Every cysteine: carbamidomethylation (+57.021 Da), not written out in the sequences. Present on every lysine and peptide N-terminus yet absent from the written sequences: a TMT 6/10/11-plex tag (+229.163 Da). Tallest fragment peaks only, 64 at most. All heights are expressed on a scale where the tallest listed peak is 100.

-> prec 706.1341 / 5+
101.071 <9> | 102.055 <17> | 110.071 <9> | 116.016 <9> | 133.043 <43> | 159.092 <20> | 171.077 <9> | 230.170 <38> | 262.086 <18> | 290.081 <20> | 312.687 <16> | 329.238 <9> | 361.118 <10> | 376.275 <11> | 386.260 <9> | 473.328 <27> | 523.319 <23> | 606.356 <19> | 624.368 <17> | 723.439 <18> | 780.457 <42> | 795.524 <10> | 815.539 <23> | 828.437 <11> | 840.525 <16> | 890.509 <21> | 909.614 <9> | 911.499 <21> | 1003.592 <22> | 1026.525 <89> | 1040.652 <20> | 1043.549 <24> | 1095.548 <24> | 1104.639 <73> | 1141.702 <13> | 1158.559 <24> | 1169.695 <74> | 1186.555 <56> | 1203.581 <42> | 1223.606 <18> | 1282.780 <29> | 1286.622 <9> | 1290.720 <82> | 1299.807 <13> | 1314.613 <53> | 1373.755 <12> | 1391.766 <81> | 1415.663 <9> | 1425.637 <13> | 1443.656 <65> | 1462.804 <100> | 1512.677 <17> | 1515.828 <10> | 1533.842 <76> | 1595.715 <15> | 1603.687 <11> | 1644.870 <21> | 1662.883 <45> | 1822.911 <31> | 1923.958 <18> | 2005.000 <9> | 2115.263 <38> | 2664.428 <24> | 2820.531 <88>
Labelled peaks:
m/z 376.275: y1
m/z 473.328: y2
m/z 890.509: y5
m/z 1003.592: y6
m/z 1104.639: y7
m/z 1290.720: y8
m/z 1391.766: y9
m/z 1462.804: y10
m/z 1533.842: y11
m/z 1662.883: y12
m/z 1822.911: y13
m/z 1923.958: y14
m/z 329.238: b1
m/z 386.260: b2
m/z 523.319: b3
m/z 624.368: b4
m/z 312.687: b4^2
m/z 723.439: b5
m/z 780.457: b6
m/z 911.499: b7
m/z 1026.525: b8
m/z 1186.555: b9
m/z 1314.613: b10
m/z 1443.656: b11
m/z 1603.687: b12
m/z 1373.755: y9-H2O
m/z 1515.828: y11-H2O
m/z 1644.870: y12-H2O
m/z 606.356: b4-H2O
m/z 1425.637: b11-H2O
m/z 1158.559: a9
m/z 1286.622: a10
m/z 1415.663: a11
m/z 262.086: internal CT
m/z 290.081: internal EC
m/z 361.118: internal CEA
m/z 101.071: Imm-Q
m/z 102.055: Imm-E
m/z 110.071: Imm-H
m/z 133.043: Imm-C(cam)
m/z 159.092: Imm-W
m/z 230.170: cleaved tag
Putative peptide: VGHTVGMDCQECTCEAATWTLTCRPK (99%)
Modifications: only the fixed ones; Chemical formula: C140[13C]8H238N40[15N]2O47S5; Calculated monoisotopic mass: 3525.6337 Da; Matched intensity: 71%; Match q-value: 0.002; Source protein: Mucin-5AC (MUC5AC, P98088); Residues: 5288-5313; Measured neutral mass: 3525.634 Da; Residues whose order the peaks leave open: T22-R24

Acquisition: This sample is of Homo sapiens origin. Experimental condition: material: esophageal biopsy; multiplexed: Barrett's esophagus, paired adjacent normal and non-Barrett's control biopsies. Enzyme: trypsin. Spectra from Q Exactive HF-X. Multiply charged fragments may be listed at their singly charged m/z, since the data were charge-deconvoluted.